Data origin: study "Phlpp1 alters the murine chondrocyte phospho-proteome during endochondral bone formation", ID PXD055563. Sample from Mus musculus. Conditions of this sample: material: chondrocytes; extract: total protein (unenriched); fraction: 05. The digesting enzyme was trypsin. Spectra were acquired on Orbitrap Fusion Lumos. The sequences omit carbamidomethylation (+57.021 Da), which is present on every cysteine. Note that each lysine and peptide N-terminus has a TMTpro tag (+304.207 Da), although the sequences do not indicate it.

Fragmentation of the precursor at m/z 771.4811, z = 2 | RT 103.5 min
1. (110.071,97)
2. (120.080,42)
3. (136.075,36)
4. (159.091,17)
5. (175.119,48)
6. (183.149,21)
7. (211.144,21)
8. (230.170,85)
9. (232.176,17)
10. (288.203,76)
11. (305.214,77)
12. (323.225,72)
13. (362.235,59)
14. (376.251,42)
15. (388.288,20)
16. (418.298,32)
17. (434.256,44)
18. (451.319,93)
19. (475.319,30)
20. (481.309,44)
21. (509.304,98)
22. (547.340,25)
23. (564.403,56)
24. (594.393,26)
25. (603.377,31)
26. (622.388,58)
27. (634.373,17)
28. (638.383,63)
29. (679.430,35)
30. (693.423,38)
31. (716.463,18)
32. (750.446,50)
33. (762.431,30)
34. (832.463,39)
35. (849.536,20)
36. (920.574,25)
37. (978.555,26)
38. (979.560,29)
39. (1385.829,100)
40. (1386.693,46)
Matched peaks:
m/z 120.080: imm F
m/z 305.214: tag ion
m/z 362.235: b1
m/z 451.319: y1
m/z 481.309: a2
m/z 509.304: b2
m/z 564.403: y2
m/z 594.393: a3
m/z 622.388: b3
m/z 679.430: y3
m/z 693.423: b4
m/z 750.446: b5
m/z 849.536: y5
m/z 920.574: y6
m/z 978.555: b7
m/z 979.560: b7 iso1
Sequence: GFIAGIDLK
Reliability: high, 99%
Molecular formula: C60[13C]14H122N12[15N]4O18 | Monoisotopic mass: 1540.9474 Da | Precursor mass error: +0.2 ppm | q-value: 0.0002 | Species: Mus musculus | Residues whose order the peaks leave open: none